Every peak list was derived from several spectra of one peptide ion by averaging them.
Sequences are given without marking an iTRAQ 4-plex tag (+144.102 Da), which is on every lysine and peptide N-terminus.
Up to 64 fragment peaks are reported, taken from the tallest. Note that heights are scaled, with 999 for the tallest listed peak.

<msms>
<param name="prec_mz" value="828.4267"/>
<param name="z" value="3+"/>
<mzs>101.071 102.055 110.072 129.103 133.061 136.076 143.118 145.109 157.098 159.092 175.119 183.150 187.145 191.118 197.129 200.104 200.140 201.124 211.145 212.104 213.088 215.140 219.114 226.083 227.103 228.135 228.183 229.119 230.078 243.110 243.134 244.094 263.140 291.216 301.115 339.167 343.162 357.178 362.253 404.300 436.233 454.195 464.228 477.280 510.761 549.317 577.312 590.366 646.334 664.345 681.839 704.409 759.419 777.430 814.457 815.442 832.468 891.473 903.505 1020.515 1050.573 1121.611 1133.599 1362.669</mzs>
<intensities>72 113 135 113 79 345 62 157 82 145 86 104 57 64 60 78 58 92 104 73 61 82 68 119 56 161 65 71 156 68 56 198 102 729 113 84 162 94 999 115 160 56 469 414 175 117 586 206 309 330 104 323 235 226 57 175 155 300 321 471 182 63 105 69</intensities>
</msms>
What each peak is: imm. Q (101.071); imm. E (102.055); cleaved tag (145.109); internal-AF-CO (191.118); internal-AQ (200.104); internal-LN-CO (200.140); internal-IS (201.124); internal-EL-CO (215.140); internal-AF (219.114); internal-NE-H2O (226.083); internal-LN (228.135); internal-LD (229.119); internal-ND (230.078); internal-QN (243.110); internal-EL (243.134); internal-NE (244.094); y1 (291.216); internal-NDA (301.115); internal-LNE-H2O (339.167); internal-LND (343.162); internal-LNE (357.178); y2 (362.253); a3 (436.233); b3 (464.228); y3 (477.280); a4 (549.317); b4 (577.312); y4 (590.366); b5-H2O (646.334); b5 (664.345); y5 (704.409); b6-H2O (759.419); b6 (777.430); y6-H2O (814.457); y6-NH3 (815.442); y6 (832.468); b7 (891.473); y7 (903.505); b8 (1020.515); y8 (1050.573); y9 (1121.611); b9 (1133.599); b11 (1362.669)
Peptide matches:
1. DGFISLNELNDAFAQNLDAK [near certain]
Modified residues: only the fixed ones; Formula: C104[13C]6H171N27[15N]2O36; Explained intensity: 81%; Protein's organism: Plasmodium falciparum; Order not shown by the fragments: D1-F3, N10-D11

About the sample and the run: The sample originates from Plasmodium falciparum. Ions fragmented via HCD.